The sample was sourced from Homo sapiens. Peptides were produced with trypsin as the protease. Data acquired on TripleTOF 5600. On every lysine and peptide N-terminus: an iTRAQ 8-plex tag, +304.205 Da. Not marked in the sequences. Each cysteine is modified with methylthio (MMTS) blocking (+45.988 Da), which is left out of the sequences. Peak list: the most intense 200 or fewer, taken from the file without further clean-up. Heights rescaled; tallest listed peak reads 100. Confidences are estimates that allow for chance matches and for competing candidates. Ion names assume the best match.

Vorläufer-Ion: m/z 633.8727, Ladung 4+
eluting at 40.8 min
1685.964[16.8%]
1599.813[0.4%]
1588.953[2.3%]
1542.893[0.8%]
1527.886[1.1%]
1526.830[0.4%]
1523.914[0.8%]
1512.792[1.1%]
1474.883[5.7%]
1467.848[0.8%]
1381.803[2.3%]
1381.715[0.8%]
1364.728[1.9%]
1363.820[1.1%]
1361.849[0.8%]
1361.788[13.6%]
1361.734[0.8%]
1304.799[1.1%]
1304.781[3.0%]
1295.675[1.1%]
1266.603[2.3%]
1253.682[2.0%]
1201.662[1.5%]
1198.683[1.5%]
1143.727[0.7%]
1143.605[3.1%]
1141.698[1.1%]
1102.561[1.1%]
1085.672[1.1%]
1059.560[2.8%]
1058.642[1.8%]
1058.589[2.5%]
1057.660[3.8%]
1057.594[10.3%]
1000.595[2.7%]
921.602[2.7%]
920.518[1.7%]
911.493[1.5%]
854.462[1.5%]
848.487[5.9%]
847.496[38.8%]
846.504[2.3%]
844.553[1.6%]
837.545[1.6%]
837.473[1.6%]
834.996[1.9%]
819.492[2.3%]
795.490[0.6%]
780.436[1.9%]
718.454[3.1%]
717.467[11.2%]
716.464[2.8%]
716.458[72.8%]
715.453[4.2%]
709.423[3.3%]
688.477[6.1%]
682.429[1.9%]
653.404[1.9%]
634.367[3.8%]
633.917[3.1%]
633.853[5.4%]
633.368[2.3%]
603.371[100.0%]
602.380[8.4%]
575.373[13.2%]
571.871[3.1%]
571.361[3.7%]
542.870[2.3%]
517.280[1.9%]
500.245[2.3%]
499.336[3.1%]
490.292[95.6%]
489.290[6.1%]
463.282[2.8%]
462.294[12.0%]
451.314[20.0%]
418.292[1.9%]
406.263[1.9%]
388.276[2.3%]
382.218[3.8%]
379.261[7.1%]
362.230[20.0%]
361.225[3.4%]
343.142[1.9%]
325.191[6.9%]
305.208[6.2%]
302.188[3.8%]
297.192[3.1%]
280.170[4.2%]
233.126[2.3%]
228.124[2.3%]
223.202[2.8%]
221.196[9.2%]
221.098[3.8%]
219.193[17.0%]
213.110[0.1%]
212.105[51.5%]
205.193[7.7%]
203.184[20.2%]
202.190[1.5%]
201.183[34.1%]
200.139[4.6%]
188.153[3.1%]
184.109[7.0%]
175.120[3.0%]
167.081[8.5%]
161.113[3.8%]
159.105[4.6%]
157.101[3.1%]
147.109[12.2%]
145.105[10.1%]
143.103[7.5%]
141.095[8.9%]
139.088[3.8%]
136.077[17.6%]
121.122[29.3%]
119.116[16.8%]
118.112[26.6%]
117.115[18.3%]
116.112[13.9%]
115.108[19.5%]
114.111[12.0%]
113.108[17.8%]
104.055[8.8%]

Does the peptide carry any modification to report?
No, none.

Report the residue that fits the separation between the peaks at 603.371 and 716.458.
Gap: 113.087 | Match: leucine or isoleucine (L/I) | Residue mass: 113.084

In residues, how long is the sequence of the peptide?
Number of residues: 15.

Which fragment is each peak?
[(104.055, "imm(M)"), (113.108, "tag reporter"), (114.111, "tag reporter"), (115.108, "tag reporter"), (116.112, "tag reporter"), (117.115, "tag reporter"), (118.112, "tag reporter"), (119.116, "tag reporter"), (121.122, "tag reporter"), (136.077, "imm(Y)"), (305.208, "intact tag"), (343.142, "internal MPN"), (362.230, "b1"), (451.314, "y1"), (462.294, "a2"), (490.292, "b2"), (499.336, "y3++"), (571.361, "y5++"), (575.373, "a3"), (603.371, "b3"), (716.458, "b4"), (717.467, "b4 M+1"), (834.996, "y10-NH3++"), (847.496, "b5"), (1141.698, "y5"), (1304.781, "y6"), (1361.788, "y7"), (1474.883, "y8"), (1588.953, "y9"), (1685.964, "y10")]

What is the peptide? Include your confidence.
GQILMPNIGYGSNKK, near certain, 99%

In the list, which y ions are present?
y1, y3, y5, y6, y7, y8, y9 and y10.

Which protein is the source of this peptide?
Large ribosomal subunit protein eL32 (RPL32, P62910), residues 51 to 65.

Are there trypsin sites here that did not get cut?
The sequence shows 1: after K14.